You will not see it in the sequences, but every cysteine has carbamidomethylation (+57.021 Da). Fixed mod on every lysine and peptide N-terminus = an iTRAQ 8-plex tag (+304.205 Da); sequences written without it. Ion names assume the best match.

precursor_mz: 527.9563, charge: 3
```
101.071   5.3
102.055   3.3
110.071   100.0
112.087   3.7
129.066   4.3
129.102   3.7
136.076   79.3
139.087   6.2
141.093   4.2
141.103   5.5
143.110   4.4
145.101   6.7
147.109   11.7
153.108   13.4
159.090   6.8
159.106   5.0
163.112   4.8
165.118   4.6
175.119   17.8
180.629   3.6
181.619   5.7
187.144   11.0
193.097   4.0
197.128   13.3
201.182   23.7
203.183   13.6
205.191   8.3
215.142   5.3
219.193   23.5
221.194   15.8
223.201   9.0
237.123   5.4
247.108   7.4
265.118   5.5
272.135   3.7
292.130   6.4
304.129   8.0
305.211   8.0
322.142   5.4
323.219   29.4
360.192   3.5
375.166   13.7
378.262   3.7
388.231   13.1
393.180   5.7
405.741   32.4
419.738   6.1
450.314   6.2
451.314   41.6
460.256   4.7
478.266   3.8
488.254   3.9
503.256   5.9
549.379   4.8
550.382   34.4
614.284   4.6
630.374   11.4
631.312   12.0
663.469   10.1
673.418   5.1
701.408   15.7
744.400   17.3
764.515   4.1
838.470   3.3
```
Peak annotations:
  175.119 y1 +R
  388.231 y3 +VN
  503.256 y4 +D
  631.312 y5 +Q
  744.400 y6 +L
  630.374 b3 +Q(-nh3)LT
  701.408 b4 +A
  838.470 b5 +H
  419.738 b5 2+
  272.135 y2-NH3
  614.284 y5-NH3
  673.418 a4
  101.071 imm Q
  110.071 imm H
  112.087 imm R-NH3
  305.211 tag ion
Proposed sequence: Q(-nh3)LTAHLQDVNR [0.70]
Precursor neutral mass: 1580.847 Da

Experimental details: In terms of species, the sample is from Capra hircus. Sample conditions: strain: Anhui white goat; material: ovary; itraq mix: prepubertal and pubertal ovaries. The proteins underwent trypsin digestion. Source instrument: Q Exactive HF.